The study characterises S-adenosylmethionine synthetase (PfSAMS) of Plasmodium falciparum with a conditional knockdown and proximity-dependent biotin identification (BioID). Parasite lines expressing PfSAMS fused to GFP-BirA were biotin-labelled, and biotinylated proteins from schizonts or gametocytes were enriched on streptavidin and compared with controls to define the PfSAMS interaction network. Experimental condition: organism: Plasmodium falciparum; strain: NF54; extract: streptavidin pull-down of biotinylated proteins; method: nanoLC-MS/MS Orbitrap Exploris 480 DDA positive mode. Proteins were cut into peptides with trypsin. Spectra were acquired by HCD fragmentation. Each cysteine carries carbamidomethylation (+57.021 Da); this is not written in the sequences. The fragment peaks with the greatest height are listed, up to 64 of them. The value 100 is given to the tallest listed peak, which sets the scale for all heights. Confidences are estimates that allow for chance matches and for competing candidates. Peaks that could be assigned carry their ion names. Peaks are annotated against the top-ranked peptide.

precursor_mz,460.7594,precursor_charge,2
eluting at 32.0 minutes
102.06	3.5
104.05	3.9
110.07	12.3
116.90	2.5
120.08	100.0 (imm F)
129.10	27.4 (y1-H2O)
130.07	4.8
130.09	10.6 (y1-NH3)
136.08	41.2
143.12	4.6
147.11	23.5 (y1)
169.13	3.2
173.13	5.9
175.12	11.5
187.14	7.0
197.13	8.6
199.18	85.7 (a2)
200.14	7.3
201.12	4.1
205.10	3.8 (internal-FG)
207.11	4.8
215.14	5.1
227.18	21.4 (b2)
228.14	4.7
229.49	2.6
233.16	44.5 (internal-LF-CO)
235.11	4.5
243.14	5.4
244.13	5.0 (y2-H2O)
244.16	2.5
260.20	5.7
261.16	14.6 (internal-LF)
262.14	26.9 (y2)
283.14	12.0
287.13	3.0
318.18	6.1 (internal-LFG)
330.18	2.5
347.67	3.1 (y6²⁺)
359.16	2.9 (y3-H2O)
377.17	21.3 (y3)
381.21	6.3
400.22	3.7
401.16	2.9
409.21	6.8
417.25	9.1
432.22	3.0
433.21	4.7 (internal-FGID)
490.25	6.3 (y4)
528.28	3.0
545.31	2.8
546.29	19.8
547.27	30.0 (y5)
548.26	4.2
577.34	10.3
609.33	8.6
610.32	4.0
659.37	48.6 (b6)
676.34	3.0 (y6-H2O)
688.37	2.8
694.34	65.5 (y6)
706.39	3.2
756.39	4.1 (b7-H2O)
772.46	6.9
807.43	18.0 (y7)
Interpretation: LLFGIDDK, confident
PTMs: none
Chemical formula: C43H69N9O13
Error: +3.0 ppm
Bonds covered: 7 of 7
Neutral mass: 919.504 Da
Residues the ladder does not order: none